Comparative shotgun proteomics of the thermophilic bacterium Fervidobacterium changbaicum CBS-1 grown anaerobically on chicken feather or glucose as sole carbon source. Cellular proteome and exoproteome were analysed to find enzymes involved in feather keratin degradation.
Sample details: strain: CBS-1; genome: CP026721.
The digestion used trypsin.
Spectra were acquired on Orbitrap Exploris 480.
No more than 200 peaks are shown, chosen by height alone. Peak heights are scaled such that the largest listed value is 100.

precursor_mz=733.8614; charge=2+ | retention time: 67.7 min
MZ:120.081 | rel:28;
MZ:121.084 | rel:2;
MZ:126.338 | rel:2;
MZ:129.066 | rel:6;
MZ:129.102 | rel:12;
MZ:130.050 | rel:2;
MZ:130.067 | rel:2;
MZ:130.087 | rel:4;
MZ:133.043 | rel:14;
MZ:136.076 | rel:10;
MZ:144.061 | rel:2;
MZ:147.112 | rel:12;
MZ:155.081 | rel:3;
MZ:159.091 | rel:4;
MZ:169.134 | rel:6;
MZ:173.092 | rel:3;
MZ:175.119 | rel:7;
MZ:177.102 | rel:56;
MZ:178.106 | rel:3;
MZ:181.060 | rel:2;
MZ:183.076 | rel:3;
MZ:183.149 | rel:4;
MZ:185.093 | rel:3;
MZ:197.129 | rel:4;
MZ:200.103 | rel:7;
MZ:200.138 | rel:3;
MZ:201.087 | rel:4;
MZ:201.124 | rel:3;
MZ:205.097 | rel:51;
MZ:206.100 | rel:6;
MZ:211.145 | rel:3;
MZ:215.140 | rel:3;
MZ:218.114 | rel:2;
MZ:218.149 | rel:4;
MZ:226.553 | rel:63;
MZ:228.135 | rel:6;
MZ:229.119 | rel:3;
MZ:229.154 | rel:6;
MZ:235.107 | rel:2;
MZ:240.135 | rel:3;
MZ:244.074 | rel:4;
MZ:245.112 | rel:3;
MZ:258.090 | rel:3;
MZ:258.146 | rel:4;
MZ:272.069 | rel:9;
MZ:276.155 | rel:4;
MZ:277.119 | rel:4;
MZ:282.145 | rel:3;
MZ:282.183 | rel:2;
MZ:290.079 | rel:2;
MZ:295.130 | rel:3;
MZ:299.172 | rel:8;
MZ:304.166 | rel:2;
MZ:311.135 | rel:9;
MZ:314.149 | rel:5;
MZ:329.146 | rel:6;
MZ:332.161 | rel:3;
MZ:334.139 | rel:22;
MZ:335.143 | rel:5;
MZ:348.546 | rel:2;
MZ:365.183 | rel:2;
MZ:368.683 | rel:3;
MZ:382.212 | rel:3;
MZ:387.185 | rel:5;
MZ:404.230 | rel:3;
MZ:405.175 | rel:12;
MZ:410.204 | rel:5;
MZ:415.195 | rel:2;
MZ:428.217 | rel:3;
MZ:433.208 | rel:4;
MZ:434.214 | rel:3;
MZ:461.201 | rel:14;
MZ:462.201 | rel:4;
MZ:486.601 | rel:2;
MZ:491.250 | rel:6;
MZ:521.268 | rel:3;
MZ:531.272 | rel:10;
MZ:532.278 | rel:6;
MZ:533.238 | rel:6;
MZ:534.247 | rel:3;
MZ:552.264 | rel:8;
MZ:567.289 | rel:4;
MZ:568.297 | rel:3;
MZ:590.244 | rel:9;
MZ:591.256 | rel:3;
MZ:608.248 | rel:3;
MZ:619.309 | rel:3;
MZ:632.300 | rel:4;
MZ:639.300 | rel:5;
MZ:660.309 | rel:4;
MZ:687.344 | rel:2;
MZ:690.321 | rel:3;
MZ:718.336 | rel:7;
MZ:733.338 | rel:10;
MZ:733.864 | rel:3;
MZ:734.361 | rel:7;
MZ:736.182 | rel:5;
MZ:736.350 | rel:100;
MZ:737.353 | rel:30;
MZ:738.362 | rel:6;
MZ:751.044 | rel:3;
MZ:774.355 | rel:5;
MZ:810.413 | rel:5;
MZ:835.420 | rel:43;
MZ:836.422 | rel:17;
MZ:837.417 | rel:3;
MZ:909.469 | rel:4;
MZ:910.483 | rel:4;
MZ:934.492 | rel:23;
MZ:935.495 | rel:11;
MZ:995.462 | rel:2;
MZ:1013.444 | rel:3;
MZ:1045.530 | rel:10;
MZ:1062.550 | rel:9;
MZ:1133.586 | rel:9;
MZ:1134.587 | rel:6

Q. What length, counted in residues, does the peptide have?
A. Peptide length = 13 residues.

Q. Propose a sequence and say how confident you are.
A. GFEAQVVPSFEEK
How sure: confident

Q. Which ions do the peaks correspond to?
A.
120.08	imm. F
121.08	imm. F M+1
129.10	y_1-H2O
130.09	y_1-NH3
147.11	y_1
169.13	VP-CO internal
173.09	EA-CO internal
177.10	a_2
178.11	a_2 M+1
183.08	EA-H2O internal
185.09	PS internal
197.13	VP internal
200.10	AQ internal
200.14	QV-CO internal
201.09	EA internal
205.10	b_2
206.10	b_2 M+1
228.14	QV internal
235.11	SF internal
258.15	y_2-H2O
276.16	y_2
277.12	FE internal
299.17	AQV internal
311.14	EAQ-H2O internal
314.15	PSF-H2O internal
329.15	EAQ internal
332.16	PSF internal
334.14	b_3
335.14	b_3 M+1
368.68	y_6^2
387.19	y_3-H2O
405.18	b_4
428.22	EAQV internal
461.20	PSFE internal
462.20	PSFE internal M+1
533.24	b_5
534.25	b_5 M+1
552.26	y_4
567.29	y_10^2
590.24	PSFEE internal
632.30	b_6
639.30	y_5
718.34	y_6-H2O
733.86	parent^2
736.35	y_6
737.35	y_6 M+1
738.36	y_6 M+2
810.41	b_8-H2O
835.42	y_7
836.42	y_7 M+1
934.49	y_8
935.50	y_8 M+1
1045.53	y_9-NH3
1062.55	y_9
1133.59	y_10
1134.59	y_10 M+1

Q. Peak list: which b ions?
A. b2, b3, b4, b5 and b6.

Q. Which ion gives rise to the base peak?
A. The ion at m/z 736.350 is y_6, corresponding to the last 6 residues (PSFEEK), charge 1+.